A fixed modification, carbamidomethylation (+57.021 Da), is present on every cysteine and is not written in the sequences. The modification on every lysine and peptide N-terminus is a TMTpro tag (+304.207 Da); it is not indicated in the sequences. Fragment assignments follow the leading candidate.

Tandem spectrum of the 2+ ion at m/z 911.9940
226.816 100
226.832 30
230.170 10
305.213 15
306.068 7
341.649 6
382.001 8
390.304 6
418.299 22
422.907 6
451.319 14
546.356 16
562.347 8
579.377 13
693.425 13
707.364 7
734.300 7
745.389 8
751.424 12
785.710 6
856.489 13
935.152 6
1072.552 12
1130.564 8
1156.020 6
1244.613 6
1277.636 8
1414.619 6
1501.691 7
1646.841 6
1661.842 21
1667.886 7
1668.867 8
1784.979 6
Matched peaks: y(1) +K at 451.319; y(2) +Q at 579.377; y(4) +GD at 751.424; y(7) +YTN[Deamidated] at 1130.564; y(8) +F at 1277.636; b(1) +I at 418.299; b(2) +Q at 546.356; b(3) +F at 693.425; b(4) +Y at 856.489; b(6) +TN[Deamidated] at 1072.552; b(8) +GD at 1244.613; y(2)-NH3 at 562.347; a(1) at 390.304; tag ion at 305.213
Ranked matches:
1. IQFYTN[Deamidated]GDQK (confidence 99%)
Mods: deamidation on N6 | Elemental formula: C70[13C]14H129N15[15N]4O25 | Mass error: -1.3 ppm | Cleavages seen: 7 of 9 | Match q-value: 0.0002 | Taxon: Bdellovibrio bacteriovorus

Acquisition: Enzymatic digestion was performed using trypsin. Which instrument? Orbitrap Fusion Lumos.